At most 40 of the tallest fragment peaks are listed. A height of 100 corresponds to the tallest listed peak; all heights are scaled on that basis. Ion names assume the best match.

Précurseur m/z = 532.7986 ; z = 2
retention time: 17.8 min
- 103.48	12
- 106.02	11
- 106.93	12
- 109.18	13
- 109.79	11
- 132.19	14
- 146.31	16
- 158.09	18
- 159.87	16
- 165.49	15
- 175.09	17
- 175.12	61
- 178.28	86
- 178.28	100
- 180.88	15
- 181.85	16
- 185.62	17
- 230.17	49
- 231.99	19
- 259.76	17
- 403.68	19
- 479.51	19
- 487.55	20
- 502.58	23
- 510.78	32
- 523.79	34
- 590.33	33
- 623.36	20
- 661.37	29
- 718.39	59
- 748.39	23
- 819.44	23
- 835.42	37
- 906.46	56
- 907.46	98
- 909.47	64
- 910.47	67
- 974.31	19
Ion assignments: 175.12 y1 +R, 748.39 y8, 590.33 b4, 661.37 b5 +A, 718.39 b6 +G, 819.44 b7 +T, 158.09 y1-NH3, 523.79 precursor-H2O^2, 230.17 intact tag
Proposed peptide: (+229.16)-STATAGTAR
Conf.: confident, 99%
Modified residues: a TMT 6/10/11-plex tag on the N-terminus
Theoretical neutral mass: 1063.5825 Da
Mass error: +0.2 ppm
Cleavages seen: 6 of 8
From protein: Complement C5 (C5, A0A8I3NVC1)
Location: 1238-1246

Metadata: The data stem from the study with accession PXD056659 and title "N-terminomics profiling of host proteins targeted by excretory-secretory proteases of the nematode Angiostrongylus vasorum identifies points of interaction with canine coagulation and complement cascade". Species in the dataset: Canis lupus familiaris and Angiostrongylus vasorum. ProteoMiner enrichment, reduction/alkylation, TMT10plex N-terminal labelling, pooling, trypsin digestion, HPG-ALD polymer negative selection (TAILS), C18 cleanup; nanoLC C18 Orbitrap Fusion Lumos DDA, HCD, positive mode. Conditions of this sample: material: plasma (citrate); health: healthy; tmt channels: Angiostrongylus vasorum ESP-treated and PBS control, 5 dogs each; extract: post-polymer N-terminal peptides (TAILS). The peptides result from digestion with trypsin. Spectra were acquired by HCD fragmentation; the instrument was Orbitrap Fusion Lumos.